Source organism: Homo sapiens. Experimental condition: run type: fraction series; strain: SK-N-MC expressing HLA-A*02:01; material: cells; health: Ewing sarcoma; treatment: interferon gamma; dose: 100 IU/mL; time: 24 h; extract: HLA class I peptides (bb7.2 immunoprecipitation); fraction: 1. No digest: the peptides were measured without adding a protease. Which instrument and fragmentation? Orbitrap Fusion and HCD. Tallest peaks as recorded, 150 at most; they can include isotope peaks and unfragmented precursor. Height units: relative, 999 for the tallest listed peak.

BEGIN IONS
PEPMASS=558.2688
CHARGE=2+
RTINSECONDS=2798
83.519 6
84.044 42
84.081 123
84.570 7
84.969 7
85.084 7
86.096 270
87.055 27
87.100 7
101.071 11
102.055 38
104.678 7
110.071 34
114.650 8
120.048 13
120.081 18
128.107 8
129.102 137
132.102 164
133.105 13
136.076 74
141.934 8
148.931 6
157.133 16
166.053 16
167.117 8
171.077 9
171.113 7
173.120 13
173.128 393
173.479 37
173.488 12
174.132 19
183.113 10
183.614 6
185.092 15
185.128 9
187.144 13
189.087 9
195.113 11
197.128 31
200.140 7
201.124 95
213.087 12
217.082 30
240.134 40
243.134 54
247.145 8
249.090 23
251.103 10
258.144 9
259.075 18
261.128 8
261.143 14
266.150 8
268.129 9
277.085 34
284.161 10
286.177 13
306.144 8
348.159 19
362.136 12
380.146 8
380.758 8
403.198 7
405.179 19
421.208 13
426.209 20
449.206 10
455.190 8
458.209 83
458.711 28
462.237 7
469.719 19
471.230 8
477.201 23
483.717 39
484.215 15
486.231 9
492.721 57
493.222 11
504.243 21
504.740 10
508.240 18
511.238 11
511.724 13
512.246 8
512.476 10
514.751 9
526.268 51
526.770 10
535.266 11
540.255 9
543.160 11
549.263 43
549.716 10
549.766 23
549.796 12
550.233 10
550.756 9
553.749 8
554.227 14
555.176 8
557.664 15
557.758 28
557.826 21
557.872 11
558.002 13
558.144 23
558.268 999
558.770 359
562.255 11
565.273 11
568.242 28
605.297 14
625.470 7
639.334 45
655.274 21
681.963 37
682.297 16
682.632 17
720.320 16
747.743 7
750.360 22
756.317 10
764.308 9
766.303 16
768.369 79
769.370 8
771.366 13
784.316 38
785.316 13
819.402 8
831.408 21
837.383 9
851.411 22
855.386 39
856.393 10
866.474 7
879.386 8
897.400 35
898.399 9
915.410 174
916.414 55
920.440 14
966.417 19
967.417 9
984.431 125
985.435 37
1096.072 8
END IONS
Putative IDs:
1) SLM[Oxidation]EKYSEL - 0.99
Modified residues: oxidation on M3 | Error: +1.3 ppm | Intensity explained: 76% | Backbone bonds with an ion: 7 of 8 | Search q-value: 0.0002 | Protein match: Probable ATP-dependent RNA helicase DDX60 (DDX60, Q8IY21) | Location: 678-686 | Neutral mass: 1114.523 Da | Residues whose order the peaks leave open: Y6-S7
Fragment ions: [(558.268, "precursor(2+)"), (173.128, "a2"), (558.770, "precursor(2+) isotope"), (86.096, "immonium L/I"), (915.410, "y7"), (132.102, "y1"), (984.431, "b8"), (84.081, "immonium K-NH3"), (201.124, "b2"), (458.209, "y7(2+)"), (136.076, "immonium Y"), (492.721, "b8(2+)"), (916.414, "y7 isotope"), (243.134, "y2-H2O"), (526.268, "precursor-CH4SO(2+)"), (639.334, "y5"), (549.263, "precursor-H2O(2+)"), (84.044, "immonium E-H2O"), (240.134, "EK-H2O internal"), (483.717, "b8-H2O(2+)"), (855.386, "b7"), (102.055, "immonium E"), (985.435, "b8 isotope"), (897.400, "y7-H2O"), (277.085, "M[Oxidation]E internal"), (217.082, "SE internal"), (568.242, "M[Oxidation]EKY internal"), (458.711, "y7(2+) isotope"), (477.201, "b4"), (249.090, "M[Oxidation]E-CO internal"), (549.766, "precursor-H2O(2+) isotope"), (851.411, "y7-CH4SO"), (426.209, "y7-CH4SO(2+)"), (174.132, "a2 isotope"), (405.179, "M[Oxidation]EK internal"), (966.417, "b8-H2O"), (348.159, "b3"), (259.075, "M[Oxidation]E-H2O internal"), (508.240, "EKYS internal"), (484.215, "b8-H2O(2+) isotope"), (920.440, "b8-CH4SO"), (261.143, "y2"), (605.297, "b5"), (133.105, "y1 isotope"), (421.208, "EKY internal"), (362.136, "YSE-H2O internal"), (511.238, "y4"), (493.222, "b8(2+) isotope"), (856.393, "b7 isotope"), (284.161, "b3-CH4SO"), (251.103, "YS internal"), (449.206, "y7-H2O(2+)"), (526.770, "precursor-CH4SO(2+) isotope"), (183.113, "b2-H2O"), (967.417, "b8-H2O isotope"), (514.751, "y8(2+)"), (898.399, "y7-H2O isotope"), (258.144, "EK internal"), (837.383, "b7-H2O"), (189.087, "SE-CO internal"), (261.128, "LM[Oxidation] internal"), (380.146, "YSE internal"), (85.084, "immonium K-NH3 isotope"), (403.198, "EKY-H2O internal"), (87.100, "immonium L/I isotope")]